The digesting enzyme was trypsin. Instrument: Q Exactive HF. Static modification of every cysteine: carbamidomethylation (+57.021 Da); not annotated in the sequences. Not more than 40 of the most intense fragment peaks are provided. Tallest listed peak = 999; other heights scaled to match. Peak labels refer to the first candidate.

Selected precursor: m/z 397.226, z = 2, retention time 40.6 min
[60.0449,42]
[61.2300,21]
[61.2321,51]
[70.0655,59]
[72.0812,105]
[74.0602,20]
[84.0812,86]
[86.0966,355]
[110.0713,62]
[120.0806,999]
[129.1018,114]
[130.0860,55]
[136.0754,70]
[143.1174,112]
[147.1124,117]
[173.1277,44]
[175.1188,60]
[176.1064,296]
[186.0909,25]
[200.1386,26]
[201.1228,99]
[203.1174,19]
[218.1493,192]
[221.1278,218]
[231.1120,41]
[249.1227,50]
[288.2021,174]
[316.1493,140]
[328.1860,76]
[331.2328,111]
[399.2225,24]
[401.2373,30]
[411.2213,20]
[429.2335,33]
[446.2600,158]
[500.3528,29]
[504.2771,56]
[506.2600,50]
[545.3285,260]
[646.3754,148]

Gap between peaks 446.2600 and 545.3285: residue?
The difference is 99.0685, which corresponds to valine (V), residue mass 99.0684.

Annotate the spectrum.
147.11 → y1
218.15 → y2
331.23 → y3
446.26 → y4
545.33 → y5
646.38 → y6
249.12 → b2
129.10 → y1-H2O
130.09 → y1-NH3
200.14 → y2-H2O
201.12 → y2-NH3
429.23 → y4-NH3
231.11 → b2-H2O
221.13 → a2
316.15 → int. TVD
328.19 → int. VDI
399.22 → int. VDIA
72.08 → imm(V)
74.06 → imm(T)
84.08 → imm(K-NH3)
86.10 → imm(L/I)
120.08 → imm(F)

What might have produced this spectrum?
{"FTVDIAK": "99%"}

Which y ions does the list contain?
y1, y2, y3, y4, y5 and y6.

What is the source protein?
Protein kinase (A0A3Q0KIA3), residues 304 to 310.

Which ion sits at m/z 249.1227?
m/z: 249.1227 | Ion: b2 | Description: the first 2 residues (FT), charge 1+

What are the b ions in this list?
b2.